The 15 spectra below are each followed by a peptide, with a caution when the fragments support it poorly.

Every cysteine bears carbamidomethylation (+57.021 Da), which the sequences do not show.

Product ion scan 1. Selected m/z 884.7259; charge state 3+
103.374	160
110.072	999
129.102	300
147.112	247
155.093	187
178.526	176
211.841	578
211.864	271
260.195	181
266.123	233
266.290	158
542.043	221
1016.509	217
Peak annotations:
| m/z | ion |
|---|---|
| 147.112 | y1 +K |
| 260.195 | y2 +L |
| 266.123 | b2 +HQ |
| 129.102 | y1-H2O |
| 110.072 | Imm-H |
Possible peptides:
1. HQNM[Oxidation]SGSDIGDDHKEYFSGEAALK | 60%

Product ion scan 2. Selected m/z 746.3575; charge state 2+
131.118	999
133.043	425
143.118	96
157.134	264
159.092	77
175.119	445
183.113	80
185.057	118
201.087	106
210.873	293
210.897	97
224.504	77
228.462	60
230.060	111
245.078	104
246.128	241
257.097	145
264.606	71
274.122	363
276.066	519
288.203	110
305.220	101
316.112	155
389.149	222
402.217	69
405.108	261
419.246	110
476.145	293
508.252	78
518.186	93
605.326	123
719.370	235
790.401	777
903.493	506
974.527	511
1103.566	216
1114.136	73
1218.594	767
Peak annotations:
| m/z | ion |
|---|---|
| 175.119 | y1 +R |
| 288.203 | y2 +L |
| 419.246 | y3 +M |
| 605.326 | y4 +W |
| 719.370 | y5 +N |
| 790.401 | y6 +A |
| 903.493 | y7 +I |
| 974.527 | y8 +A |
| 1103.566 | y9 +E |
| 1218.594 | y10 +D |
| 274.122 | b2 +IC |
| 389.149 | b3 +D |
| 518.186 | b4 +E |
| 402.217 | y3-NH3 |
| 246.128 | a2 |
| 201.087 | int. EA |
| 245.078 | int. DE |
| 276.066 | int. CD |
| 316.112 | int. DEA |
| 405.108 | int. CDE |
| 476.145 | int. CDEA |
| 133.043 | Imm-C(cam) |
| 159.092 | Imm-W |
Possible peptides:
1. ICDEAIANWMLR | 99%
Protein match: Uncharacterized protein (H16_A2510, Q0K8S3) | Residues: 105-116 | Residues the ladder does not order: I1-C2

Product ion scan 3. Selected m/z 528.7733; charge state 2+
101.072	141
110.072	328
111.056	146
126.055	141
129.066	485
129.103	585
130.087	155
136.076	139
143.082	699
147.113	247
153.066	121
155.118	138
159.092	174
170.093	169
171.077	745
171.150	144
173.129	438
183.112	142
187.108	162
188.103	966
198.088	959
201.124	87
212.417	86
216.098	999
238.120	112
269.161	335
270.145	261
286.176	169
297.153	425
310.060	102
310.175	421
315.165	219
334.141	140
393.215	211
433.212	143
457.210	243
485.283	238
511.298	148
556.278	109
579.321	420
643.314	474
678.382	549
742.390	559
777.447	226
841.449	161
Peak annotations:
| m/z | ion |
|---|---|
| 147.113 | y1 +K |
| 310.175 | y2 +Y |
| 457.210 | y3 +M[Oxidation] |
| 556.278 | y4 +V |
| 643.314 | y5 +S |
| 742.390 | y6 +V |
| 841.449 | y7 +V |
| 216.098 | b2 +NT |
| 315.165 | b3 +V |
| 129.103 | y1-H2O |
| 130.087 | y1-NH3 |
| 393.215 | y3-CH4SO |
| 678.382 | y6-CH4SO |
| 777.447 | y7-CH4SO |
| 198.088 | b2-H2O |
| 297.153 | b3-H2O |
| 188.103 | a2 |
| 173.129 | int. TV-CO |
| 183.112 | int. TV-H2O |
| 187.108 | int. VS |
| 201.124 | int. TV |
| 286.176 | int. VVS |
| 334.141 | int. SVM[Oxidation] |
| 433.212 | int. VSVM[Oxidation] |
| 136.076 | Imm-Y |
Possible peptides:
1. NTVVSVM[Oxidation]YK | 99%
Residues the ladder does not order: N1-T2

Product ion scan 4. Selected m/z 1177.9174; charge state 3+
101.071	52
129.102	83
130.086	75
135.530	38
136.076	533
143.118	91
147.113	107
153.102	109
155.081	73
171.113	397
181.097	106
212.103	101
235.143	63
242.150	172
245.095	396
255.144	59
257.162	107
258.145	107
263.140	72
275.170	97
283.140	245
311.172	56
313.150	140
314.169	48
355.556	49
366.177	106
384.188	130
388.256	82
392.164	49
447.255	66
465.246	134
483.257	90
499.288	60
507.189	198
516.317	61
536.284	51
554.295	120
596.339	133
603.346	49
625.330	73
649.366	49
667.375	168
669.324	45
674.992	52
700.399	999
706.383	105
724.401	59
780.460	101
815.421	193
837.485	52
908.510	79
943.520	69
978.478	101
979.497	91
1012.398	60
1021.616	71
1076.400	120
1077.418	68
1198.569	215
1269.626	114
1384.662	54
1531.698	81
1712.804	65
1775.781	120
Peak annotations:
| m/z | ion |
|---|---|
| 147.113 | y1 +K |
| 275.170 | y2 +Q |
| 388.256 | y3 +L |
| 516.317 | y4 +Q |
| 603.346 | y5 +S |
| 700.399 | y6 +P |
| 815.421 | y7 +D |
| 978.478 | y8 +Y |
| 1198.569 | y10 +GY |
| 1269.626 | y11 +A |
| 1384.662 | y12 +D |
| 1531.698 | y13 +F |
| 1775.781 | y15 +PM[Oxidation] |
| 171.113 | b2 +VA |
| 242.150 | b3 +A |
| 625.330 | b8 |
| 724.401 | b9 +V |
| 837.485 | b10 +L |
| 908.510 | b11 +A |
| 1021.616 | b12 +L |
| 129.102 | y1-H2O |
| 130.086 | y1-NH3 |
| 257.162 | y2-H2O |
| 258.145 | y2-NH3 |
| 499.288 | y4-NH3 |
| 153.102 | b2-H2O |
| 706.383 | b9-H2O |
| 143.118 | a2 |
| 155.081 | int. PG |
| 212.103 | int. PGG |
| 235.143 | int. YV-CO |
| 245.095 | int. PM[Oxidation] |
| 263.140 | int. YV |
| 283.140 | int. APGG |
| 313.150 | int. PSQ |
| 314.169 | int. VVD |
| 384.188 | int. PGGAT |
| 392.164 | int. PM[Oxidation]F |
| 483.257 | int. PGGATV |
| 507.189 | int. PM[Oxidation]FD |
| 554.295 | int. PSQLQ |
| 101.071 | Imm-Q |
| 136.076 | Imm-Y |
Possible peptides:
1. VAAPGGATVLALYVVDTGTPM[Oxidation]FDAGYYDPSQLQK | 95%
Protein match: Universal stress protein (H16_A3519, Q0K5Z3) | Residues: 29-62 | Residues the ladder does not order: V1-A2, P4-T8, Y13-T19, P20-M21, G25-Y26

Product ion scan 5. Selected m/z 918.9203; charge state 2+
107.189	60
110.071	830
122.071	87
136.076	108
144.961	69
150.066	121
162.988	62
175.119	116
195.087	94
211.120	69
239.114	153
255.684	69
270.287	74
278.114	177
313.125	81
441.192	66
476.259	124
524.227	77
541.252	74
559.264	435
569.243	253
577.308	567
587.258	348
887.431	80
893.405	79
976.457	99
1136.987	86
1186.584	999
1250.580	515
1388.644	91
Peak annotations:
| m/z | ion |
|---|---|
| 175.119 | y1 +R |
| 476.259 | y4 +PFG |
| 577.308 | y5 +T |
| 893.405 | y8 +SND |
| 1250.580 | y11 +PLM[Oxidation] |
| 278.114 | b3 +GYG |
| 587.258 | b6 +ATH |
| 1186.584 | y11-CH4SO |
| 569.243 | b6-H2O |
| 559.264 | a6 |
| 211.120 | int. TH-CO |
| 239.114 | int. TH |
| 110.071 | Imm-H |
| 136.076 | Imm-Y |
Possible peptides:
1. GYGATHPLM[Oxidation]SNDTPFGR | 90%
Residues the ladder does not order: G1-G3, A4-H6, P7-M9, S10-D12, P14-G16

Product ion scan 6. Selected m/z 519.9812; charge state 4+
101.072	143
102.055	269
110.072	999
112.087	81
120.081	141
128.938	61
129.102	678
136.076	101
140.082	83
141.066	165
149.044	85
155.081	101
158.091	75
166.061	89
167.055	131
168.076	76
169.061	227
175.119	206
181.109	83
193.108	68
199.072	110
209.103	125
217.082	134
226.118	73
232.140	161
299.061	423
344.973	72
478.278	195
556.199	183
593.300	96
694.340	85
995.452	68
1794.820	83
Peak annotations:
| m/z | ion |
|---|---|
| 175.119 | y1 +R |
| 232.140 | y2 +G |
| 478.278 | y4 +FV |
| 593.300 | y5 +D |
| 694.340 | y6 +T |
| 995.452 | y9 +PGM[Oxidation] |
| 168.076 | b2-H2O |
| 169.061 | b2-NH3 |
| 556.199 | b6-H2O |
| 101.072 | a1 |
| 158.091 | a2 |
| 155.081 | int. PG |
| 181.109 | int. AH-CO |
| 199.072 | int. SE-H2O |
| 209.103 | int. AH |
| 217.082 | int. SE |
| 102.055 | Imm-E |
| 110.072 | Imm-H |
| 112.087 | Imm-R-NH3 |
| 120.081 | Imm-F |
Possible peptides:
1. QGSEGDAHGDKPGM[Oxidation]TDFVGR | 90%
Protein match: Acyl-CoA-binding protein (H16_A2119, Q0K9V3) | Residues: 36-55 | Residues the ladder does not order: Q1-K11, P12-M14, F17-V18

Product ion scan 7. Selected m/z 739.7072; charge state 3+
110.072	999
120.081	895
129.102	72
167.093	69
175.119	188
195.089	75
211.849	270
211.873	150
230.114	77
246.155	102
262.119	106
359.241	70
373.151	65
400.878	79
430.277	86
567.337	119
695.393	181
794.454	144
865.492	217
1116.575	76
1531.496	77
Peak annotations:
| m/z | ion |
|---|---|
| 175.119 | y1 +R |
| 246.155 | y2 +A |
| 359.241 | y3 +I |
| 430.277 | y4 +A |
| 567.337 | y5 +H |
| 695.393 | y6 +Q |
| 794.454 | y7 +V |
| 865.492 | y8 +A |
| 373.151 | b4-NH3 |
| 167.093 | int. HG-CO |
| 195.089 | int. HG |
| 230.114 | int. GAT |
| 262.119 | int. FN |
| 110.072 | Imm-H |
| 120.081 | Imm-F |
Possible peptides:
1. GAFNMTHGATLGGHAVQHAIAR | 90%
Protein match: Acetyl-CoA C-acyltransferase (H16_A1528, Q0KBG1) | Residues: 20-41 | Residues the ladder does not order: G1-H14

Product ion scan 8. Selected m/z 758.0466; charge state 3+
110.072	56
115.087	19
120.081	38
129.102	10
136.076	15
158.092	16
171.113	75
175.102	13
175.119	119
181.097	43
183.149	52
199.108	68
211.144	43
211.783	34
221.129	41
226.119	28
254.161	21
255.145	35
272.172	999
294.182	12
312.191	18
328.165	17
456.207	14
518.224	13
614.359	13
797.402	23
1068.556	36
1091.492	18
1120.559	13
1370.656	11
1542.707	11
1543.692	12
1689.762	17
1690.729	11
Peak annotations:
| m/z | ion |
|---|---|
| 175.119 | y1 +R |
| 272.172 | y2 +P |
| 211.144 | b2 +IP |
| 312.191 | b3 +T |
| 158.092 | y1-NH3 |
| 254.161 | y2-H2O |
| 255.145 | y2-NH3 |
| 294.182 | b3-H2O |
| 183.149 | a2 |
| 171.113 | int. PT-CO |
| 181.097 | int. PT-H2O |
| 199.108 | int. PT |
| 226.119 | int. PQ |
| 456.207 | int. PQTE |
| 518.224 | int. PTFGD |
| 110.072 | Imm-H |
| 120.081 | Imm-F |
| 136.076 | Imm-Y |
Possible peptides:
1. IPTFGDYSVSHPQTELLDPR | 90%
Protein match: Beta protein (H16_A0011, Q0KFQ8) | Residues: 291-310 | Residues the ladder does not order: I1-P2, F4-D18

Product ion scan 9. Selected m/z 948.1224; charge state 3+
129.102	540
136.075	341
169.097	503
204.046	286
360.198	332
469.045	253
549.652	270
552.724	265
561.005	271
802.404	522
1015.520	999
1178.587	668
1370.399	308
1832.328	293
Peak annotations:
| m/z | ion |
|---|---|
| 360.198 | y3 +GQR |
| 802.404 | y7 |
| 1015.520 | y10 +GGV |
| 1178.587 | y11 +Y |
| 136.075 | Imm-Y |
Possible peptides:
1. SAAGTASGM[Oxidation]LDSSAVGTLAYGGVIEAEGQR | 60%

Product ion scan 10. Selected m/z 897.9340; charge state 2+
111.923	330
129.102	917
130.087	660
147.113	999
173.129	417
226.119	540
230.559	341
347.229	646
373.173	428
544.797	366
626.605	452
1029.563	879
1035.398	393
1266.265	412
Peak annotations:
| m/z | ion |
|---|---|
| 147.113 | y1 +K |
| 347.229 | y3 +TV |
| 1029.563 | y10 |
| 373.173 | b3 +DKE |
| 129.102 | y1-H2O |
| 130.087 | y1-NH3 |
| 226.119 | b2-H2O |
Possible peptides:
1. DKEM[Oxidation]VM[Oxidation]PGDNVSITVK | 90%
Protein match: Elongation factor Tu (tuf1, Q0K5Z9) | Residues: 349-364 | Residues the ladder does not order: D1-E3, M4-M6, P7-I13, T14-V15

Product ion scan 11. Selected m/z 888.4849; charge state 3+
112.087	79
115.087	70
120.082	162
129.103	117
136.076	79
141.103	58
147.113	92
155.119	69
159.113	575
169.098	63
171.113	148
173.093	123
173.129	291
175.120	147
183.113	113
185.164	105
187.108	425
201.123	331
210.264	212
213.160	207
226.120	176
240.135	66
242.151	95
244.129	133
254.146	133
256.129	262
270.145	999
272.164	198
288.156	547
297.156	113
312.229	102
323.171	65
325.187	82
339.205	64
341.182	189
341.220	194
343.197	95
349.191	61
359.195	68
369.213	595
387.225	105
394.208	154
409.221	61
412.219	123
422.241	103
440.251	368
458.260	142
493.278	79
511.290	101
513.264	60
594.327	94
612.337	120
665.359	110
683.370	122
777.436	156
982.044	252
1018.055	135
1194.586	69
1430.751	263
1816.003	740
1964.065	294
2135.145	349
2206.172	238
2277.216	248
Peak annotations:
| m/z | ion |
|---|---|
| 175.120 | y1 +R |
| 272.164 | y5²⁺ |
| 777.436 | y7 +PH |
| 1816.003 | y17 |
| 982.044 | y18²⁺ +F |
| 2135.145 | y20 +TA |
| 2206.172 | y21 +A |
| 2277.216 | y22 +A |
| 187.108 | b2 +SV |
| 288.156 | b3 +T |
| 387.225 | b4 +V |
| 458.260 | b5 +A |
| 1430.751 | y13-NH3 |
| 169.098 | b2-H2O |
| 270.145 | b3-H2O |
| 369.213 | b4-H2O |
| 440.251 | b5-H2O |
| 511.290 | b6-H2O |
| 612.337 | b7-H2O |
| 683.370 | b8-H2O |
| 159.113 | a2 |
| 171.113 | int. VA |
| 173.093 | int. AT |
| 173.129 | int. VT-CO |
| 183.113 | int. VT-H2O |
| 201.123 | int. VT |
| 226.120 | int. AAT-H2O |
| 240.135 | int. PAA |
| 242.151 | int. VAA |
| 244.129 | int. AAT |
| 256.129 | int. PSA |
| 343.197 | int. TVAA |
| 409.221 | int. HGLT |
| 112.087 | Imm-R-NH3 |
| 120.082 | Imm-F |
Possible peptides:
1. SVTVAATAFPSALPAAQFRPHGLTPR | 90%
Protein match: Beta protein (H16_A0011, Q0KFQ8) | Residues: 248-273 | Residues the ladder does not order: S1-V2, T7-A8, P10-R19, P20-H21, G22-P25

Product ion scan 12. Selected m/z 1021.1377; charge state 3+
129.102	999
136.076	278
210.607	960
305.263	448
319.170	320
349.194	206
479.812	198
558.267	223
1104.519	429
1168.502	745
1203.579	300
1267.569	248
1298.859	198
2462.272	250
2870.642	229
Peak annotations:
| m/z | ion |
|---|---|
| 319.170 | y3 +GSR |
| 1168.502 | y10 |
| 1267.569 | y11 +V |
| 558.267 | b4 |
| 1104.519 | b19²⁺ |
| 1203.579 | y11-CH4SO |
| 136.076 | Imm-Y |
Possible peptides:
1. KWQDQSGQDKYSTEIVADQM[Oxidation]QM[Oxidation]LGSR | 60%

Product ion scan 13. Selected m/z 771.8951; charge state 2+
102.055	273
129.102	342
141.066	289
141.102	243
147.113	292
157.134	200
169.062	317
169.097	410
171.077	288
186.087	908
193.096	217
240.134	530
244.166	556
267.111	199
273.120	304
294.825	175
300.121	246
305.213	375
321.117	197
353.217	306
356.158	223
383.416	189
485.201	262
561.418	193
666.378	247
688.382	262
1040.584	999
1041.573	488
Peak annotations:
| m/z | ion |
|---|---|
| 147.113 | y1 +K |
| 244.166 | y2 +P |
| 1040.584 | y10 |
| 186.087 | b2 +AN |
| 273.120 | b3 +S |
| 129.102 | y1-H2O |
| 169.062 | b2-NH3 |
| 356.158 | b4-H2O |
| 485.201 | b5-H2O |
| 141.102 | int. PA-CO |
| 169.097 | int. PA |
| 240.134 | int. PAA |
| 353.217 | int. PAAI |
| 102.055 | Imm-E |
Possible peptides:
1. ANSTEPAAILAEMPK | 90%
Protein match: ABC-type transporter, periplasmic component: HAAT family (livK2, Q0K7B6) | Residues: 345-359 | Residues the ladder does not order: A1-N2, T4-E5, P6-M13

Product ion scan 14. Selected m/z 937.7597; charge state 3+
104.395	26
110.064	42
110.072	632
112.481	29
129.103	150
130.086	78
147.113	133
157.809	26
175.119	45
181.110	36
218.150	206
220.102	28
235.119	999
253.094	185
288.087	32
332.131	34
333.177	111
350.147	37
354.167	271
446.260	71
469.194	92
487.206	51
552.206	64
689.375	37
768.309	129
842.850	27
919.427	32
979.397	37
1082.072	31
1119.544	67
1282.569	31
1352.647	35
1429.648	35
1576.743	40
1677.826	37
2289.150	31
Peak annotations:
| m/z | ion |
|---|---|
| 147.113 | y1 +K |
| 218.150 | y2 +A |
| 333.177 | y3 +D |
| 446.260 | y4 +I |
| 689.375 | y7 +GSV |
| 919.427 | y9 +DD |
| 1119.544 | y11 +SL |
| 1576.743 | y14 +FYF |
| 1677.826 | y15 +T |
| 235.119 | b2 +HP |
| 487.206 | b4 +HD |
| 129.103 | y1-H2O |
| 130.086 | y1-NH3 |
| 354.167 | b3-H2O |
| 469.194 | b4-H2O |
| 768.309 | b7-H2O |
| 979.397 | b9-H2O |
| 253.094 | int. HD |
| 350.147 | int. PHD |
| 110.072 | Imm-H |
Possible peptides:
1. HPHDPSDPNHTFYFSLDDGSVIDAK | 90%
Protein match: Putative methyltransferase (H16_A3682, Q0K5I2) | Residues: 63-87 | Residues the ladder does not order: H1-P2, H3-D4, P5-H10, F12-F14, S15-L16, G19-V21

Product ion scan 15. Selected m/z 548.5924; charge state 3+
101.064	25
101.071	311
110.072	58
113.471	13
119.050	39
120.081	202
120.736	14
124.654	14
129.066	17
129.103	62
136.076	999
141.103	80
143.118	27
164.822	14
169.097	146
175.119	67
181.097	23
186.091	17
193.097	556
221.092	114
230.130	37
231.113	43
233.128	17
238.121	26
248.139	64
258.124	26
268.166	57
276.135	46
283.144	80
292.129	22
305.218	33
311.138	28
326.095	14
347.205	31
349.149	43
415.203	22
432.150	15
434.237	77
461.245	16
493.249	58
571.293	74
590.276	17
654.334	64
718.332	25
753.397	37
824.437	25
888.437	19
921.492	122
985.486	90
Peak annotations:
| m/z | ion |
|---|---|
| 175.119 | y1 +R |
| 347.205 | y3 +TA |
| 434.237 | y4 +S |
| 571.293 | y5 +H |
| 718.332 | y6 +M[Oxidation] |
| 888.437 | y8 +AV |
| 985.486 | y9 +P |
| 493.249 | y9²⁺ |
| 221.092 | b2 +GY |
| 349.149 | b3 +Q |
| 654.334 | y6-CH4SO |
| 753.397 | y7-CH4SO |
| 824.437 | y8-CH4SO |
| 921.492 | y9-CH4SO |
| 193.097 | a2 |
| 141.103 | int. PA-CO |
| 169.097 | int. PA |
| 248.139 | int. QF-CO |
| 268.166 | int. PAV |
| 276.135 | int. QF |
| 283.144 | int. FY-CO |
| 292.129 | int. YQ |
| 311.138 | int. FY |
| 415.203 | int. PAVM[Oxidation] |
| 101.071 | Imm-Q |
| 110.072 | Imm-H |
| 120.081 | Imm-F |
| 136.076 | Imm-Y |
Possible peptides:
1. GYQFYPAVM[Oxidation]HSTAR | 99%
Residues the ladder does not order: G1-Y2, F4-Y5, A7-V8, T12-A13

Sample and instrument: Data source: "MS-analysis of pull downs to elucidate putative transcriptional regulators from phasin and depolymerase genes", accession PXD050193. Biological source: Cupriavidus necator H16. Peptides were generated by digestion with trypsin. Acquired on Q Exactive HF. Where isotope peaks gave a fragment's charge, it was converted to its singly charged m/z.